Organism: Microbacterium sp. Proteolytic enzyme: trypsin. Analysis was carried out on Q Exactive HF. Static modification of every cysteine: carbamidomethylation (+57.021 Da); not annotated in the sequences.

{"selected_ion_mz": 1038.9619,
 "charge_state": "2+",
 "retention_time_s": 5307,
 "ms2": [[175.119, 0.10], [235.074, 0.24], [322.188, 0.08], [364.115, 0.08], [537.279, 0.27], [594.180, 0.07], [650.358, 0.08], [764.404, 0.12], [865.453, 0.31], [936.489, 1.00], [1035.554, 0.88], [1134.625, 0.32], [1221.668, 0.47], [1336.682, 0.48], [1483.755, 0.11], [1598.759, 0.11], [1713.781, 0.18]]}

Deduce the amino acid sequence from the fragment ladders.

Precursor: m/z 1038.9619; charge: 2+; neutral mass: 2075.909 Da.

y ladder as read from the C-terminus, with water plus a proton (19.018) as the base:
y1 175.119: +156.101 = R
y2 322.188: +147.069 = F
y? 537.279: +215.091 = a gap that may be N + T, or Q + S (this step gives no order)
y? 650.358: +113.079 = L/I
y? 764.404: +114.046 = N
y? 865.453: +101.049 = T
y? 936.489: +71.036 = A
y? 1035.554: +99.065 = V
y? 1134.625: +99.071 = V
y? 1221.668: +87.043 = S
y? 1336.682: +115.014 = D
y? 1483.755: +147.073 = F
Gap from the last y ion to MH+: 593.16 = a gap that this step does not resolve

Reading from the N-terminal end, the b series starts at a proton (1.007):
b2 235.074: +234.067 = a gap that may be M(+15.99) + S (this step gives no order)
b3 364.115: +129.041 = E
b5 594.180: +230.065 = possibly D + D

The steps fix [234.067 Da]E[230.065 Da]FDSVVATNL[215.091 Da]FR, where a mass stands for residues that they leave open. Read L as L or I.

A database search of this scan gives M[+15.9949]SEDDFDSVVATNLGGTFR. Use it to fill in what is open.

- M[+15.9949]S: calculated 234.067, observed 234.067
- DD: calculated 230.054, observed 230.065
- GGT: calculated 215.091, observed 215.091
Its calculated mass is 2075.911 Da, and the precursor gives 2075.909.

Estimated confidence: confident
Fragment assignments: 936.489 -> y9, 1035.554 -> y10, 1336.682 -> y13, 1221.668 -> y12, 1134.625 -> y11, 865.453 -> y8, 537.279 -> y5, 235.074 -> b2, 1713.781 -> y16, 764.404 -> y7, 1598.759 -> y15, 1483.755 -> y14, 175.119 -> y1, 364.115 -> b3, 322.188 -> y2, 650.358 -> y6, 594.180 -> b5